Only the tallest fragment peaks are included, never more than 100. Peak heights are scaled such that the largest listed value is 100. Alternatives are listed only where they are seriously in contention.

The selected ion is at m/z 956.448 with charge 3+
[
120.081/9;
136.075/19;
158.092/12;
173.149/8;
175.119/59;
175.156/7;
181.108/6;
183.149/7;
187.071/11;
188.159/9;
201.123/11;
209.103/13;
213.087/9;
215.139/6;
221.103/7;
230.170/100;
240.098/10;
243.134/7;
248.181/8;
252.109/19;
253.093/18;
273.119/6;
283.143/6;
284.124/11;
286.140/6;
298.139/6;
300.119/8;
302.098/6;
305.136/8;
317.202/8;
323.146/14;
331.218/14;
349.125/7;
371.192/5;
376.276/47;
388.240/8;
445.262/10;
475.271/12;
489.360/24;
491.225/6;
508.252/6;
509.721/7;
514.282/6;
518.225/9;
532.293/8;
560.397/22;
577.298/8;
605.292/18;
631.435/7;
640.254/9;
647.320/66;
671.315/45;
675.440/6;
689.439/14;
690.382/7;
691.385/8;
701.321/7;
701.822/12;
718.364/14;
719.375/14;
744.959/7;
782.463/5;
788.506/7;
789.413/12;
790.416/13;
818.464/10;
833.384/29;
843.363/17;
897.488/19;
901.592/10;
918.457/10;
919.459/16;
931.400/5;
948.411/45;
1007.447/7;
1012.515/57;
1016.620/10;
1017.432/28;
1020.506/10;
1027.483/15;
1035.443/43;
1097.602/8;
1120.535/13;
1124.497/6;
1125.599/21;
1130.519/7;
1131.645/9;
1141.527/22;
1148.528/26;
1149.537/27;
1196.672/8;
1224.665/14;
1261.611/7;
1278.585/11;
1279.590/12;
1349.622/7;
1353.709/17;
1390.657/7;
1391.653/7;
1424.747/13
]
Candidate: (tmt)-TGSGDADDSLLEQAHNAIGDYFADR
Confidence: confident
Alternatives: none
Mods: a TMT 6/10/11-plex tag on the N-terminus; Formula: C118[13C]4H184N33[15N]O46; Intensity explained: 51%; Source protein: WD repeat-containing protein 35 (Wdr35, A6N6J5); Protein positions: 778-802; Order not shown by the fragments: A17-I18, G19-D20, F22-D24
Marked peaks: 120.081 -> imm. F | 136.075 -> imm. Y | 158.092 -> y1-NH3 | 175.119 -> y1 | 230.170 -> intact tag | 273.119 -> y2-NH3 | 286.140 -> internal IGD | 302.098 -> internal DAD | 323.146 -> internal AHN | 331.218 -> b1 | 371.192 -> internal LEQ | 388.240 -> b2 | 475.271 -> b3 | 491.225 -> y4-NH3 | 508.252 -> y4 | 514.282 -> b4-H2O | 532.293 -> b4 | 647.320 -> b5 | 671.315 -> y5 | 718.364 -> b6 | 833.384 -> b7 | 843.363 -> y7 | 948.411 -> b8 | 1007.447 -> a9 | 1017.432 -> b9-H2O | 1027.483 -> y9 | 1035.443 -> b9 | 1120.535 -> a10 | 1124.497 -> y10-NH3 | 1130.519 -> b10-H2O | 1141.527 -> y10 | 1148.528 -> b10 | 1149.537 -> b10 13C | 1261.611 -> b11 | 1278.585 -> y11 | 1279.590 -> y11 13C | 1349.622 -> y12 | 1390.657 -> b12 | 1391.653 -> b12 13C

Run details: Taxonomy: Rattus norvegicus. Experimental condition: material: whole brain. Cleaved with trypsin. Setup: Orbitrap Fusion, HCD.